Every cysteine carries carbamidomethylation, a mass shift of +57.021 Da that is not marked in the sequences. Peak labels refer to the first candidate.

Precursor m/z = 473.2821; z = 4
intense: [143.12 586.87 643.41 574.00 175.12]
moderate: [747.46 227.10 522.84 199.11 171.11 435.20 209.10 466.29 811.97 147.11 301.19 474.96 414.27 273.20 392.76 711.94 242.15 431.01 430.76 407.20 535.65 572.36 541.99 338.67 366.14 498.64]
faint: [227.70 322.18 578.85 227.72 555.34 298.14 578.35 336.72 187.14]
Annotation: 143.12 [a2+] | 171.11 [b2+] | 175.12 [y1+] | 199.11 [int PE-CO] | 209.10 [int AH] | 227.10 [int PE] | 242.15 [int LQ] | 298.14 [int PEA] | 322.18 [int AHL] | 392.76 [y7++] | 430.76 [y15++++] | 431.01 [y15++++ isotope] | 435.20 [int PEAH] | 466.29 [y8++] | 474.96 [y12+++] | 498.64 [y13+++] | 522.84 [y9++] | 555.34 [y5-NH3+] | 572.36 [y5+] | 574.00 [y15+++] | 578.35 [y10-NH3++] | 578.85 [y10-NH3++ isotope] | 586.87 [y10++] | 643.41 [y11++] | 711.94 [y12++] | 747.46 [y13++] | 811.97 [y14++]
Top candidate: GLPEAHLQLFLVALGRR [99%]
Chemical formula: C87H144N26O21 | Calculated monoisotopic mass: 1889.0999 Da | Precursor mass error: -0.3 ppm | Bonds covered: 11 of 16 | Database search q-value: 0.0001 | From protein: Adventurous gliding motility protein (MXAN_2915, Q1D897) | Species: Myxococcus xanthus | Observed mass: 1889.099 Da | Order not fixed by the main ion series: G1-L2, L11-V12, A13-R16

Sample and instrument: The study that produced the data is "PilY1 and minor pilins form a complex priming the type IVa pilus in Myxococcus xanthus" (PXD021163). Species of origin: Myxococcus xanthus DK 1622. Sample details: strain: DK1622 derivative. The digesting enzyme was trypsin. The mass spectrometer used for acquisition was Q Exactive.